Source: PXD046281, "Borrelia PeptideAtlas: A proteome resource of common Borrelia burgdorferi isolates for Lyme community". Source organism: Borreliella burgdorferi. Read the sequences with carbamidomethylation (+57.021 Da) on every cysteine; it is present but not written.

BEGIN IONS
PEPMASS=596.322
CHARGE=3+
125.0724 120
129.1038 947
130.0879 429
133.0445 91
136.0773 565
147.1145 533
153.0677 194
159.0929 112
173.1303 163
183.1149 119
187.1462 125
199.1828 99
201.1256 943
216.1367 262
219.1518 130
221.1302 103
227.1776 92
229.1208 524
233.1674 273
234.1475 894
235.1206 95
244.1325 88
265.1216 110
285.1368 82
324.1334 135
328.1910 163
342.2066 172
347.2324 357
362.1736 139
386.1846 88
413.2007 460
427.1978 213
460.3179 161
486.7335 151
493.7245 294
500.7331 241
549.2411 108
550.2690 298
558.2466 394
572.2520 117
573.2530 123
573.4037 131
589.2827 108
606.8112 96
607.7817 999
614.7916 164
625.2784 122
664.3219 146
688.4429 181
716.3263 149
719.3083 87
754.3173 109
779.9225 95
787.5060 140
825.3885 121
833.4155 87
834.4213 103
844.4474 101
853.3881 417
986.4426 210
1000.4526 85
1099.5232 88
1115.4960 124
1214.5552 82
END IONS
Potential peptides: none found